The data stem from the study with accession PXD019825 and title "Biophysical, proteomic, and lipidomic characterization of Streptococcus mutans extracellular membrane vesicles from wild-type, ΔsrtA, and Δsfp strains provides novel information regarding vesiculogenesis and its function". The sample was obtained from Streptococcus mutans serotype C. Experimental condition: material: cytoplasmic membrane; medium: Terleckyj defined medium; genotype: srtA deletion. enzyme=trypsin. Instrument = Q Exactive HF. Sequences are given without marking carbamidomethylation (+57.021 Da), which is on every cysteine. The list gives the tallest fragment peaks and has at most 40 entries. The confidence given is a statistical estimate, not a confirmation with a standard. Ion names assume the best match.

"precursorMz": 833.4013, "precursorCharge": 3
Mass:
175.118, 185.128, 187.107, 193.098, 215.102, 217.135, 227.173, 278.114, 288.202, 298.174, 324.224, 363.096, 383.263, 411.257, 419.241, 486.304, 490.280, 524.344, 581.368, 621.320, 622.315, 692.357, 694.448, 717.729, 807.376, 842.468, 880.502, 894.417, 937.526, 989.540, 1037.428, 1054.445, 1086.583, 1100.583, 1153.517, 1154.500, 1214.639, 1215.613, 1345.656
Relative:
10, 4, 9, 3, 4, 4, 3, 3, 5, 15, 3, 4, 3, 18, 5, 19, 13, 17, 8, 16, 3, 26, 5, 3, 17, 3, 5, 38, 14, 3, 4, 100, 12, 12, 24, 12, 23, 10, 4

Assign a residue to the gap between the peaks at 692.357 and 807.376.
The distance between the peaks is 115.019, which fits the residue mass of aspartate (D), 115.027.

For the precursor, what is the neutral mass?
Subtract 1.00728 from the m/z and multiply the result by 3: 2497.182 Da.

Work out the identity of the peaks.
- 175.118: y1
- 227.173: LL internal
- 278.114: YN internal
- 288.202: y2
- 298.174: b3
- 324.224: PLL internal
- 363.096: CSD internal
- 383.263: a4
- 411.257: b4
- 419.241: y3
- 490.280: y4
- 524.344: b5
- 581.368: b6
- 621.320: y5
- 692.357: y6
- 694.448: b7
- 807.376: y7
- 880.502: b9
- 894.417: y8
- 937.526: b10
- 1037.428: y9-NH3
- 1054.445: y9
- 1100.583: b11
- 1153.517: y10
- 1214.639: b12
- 1345.656: b13

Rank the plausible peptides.
SPLLIGLGEGYNMVCSDAMAMIR
Conf.: 0.99
Alternative assignments: none close

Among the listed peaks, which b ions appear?
b3, b4, b5, b6, b7, b9, b10, b11, b12 and b13.

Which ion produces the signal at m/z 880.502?
The ion b9 accounts for m/z 880.502: the first 9 residues (SPLLIGLGE), charge 1+.

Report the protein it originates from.
Glutamine--fructose-6-phosphate aminotransferase [isomerizing] (glmS, Q8DTY0), residues 177 to 199.

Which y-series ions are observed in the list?
y1, y2, y3, y4, y5, y6, y7, y8, y9 and y10.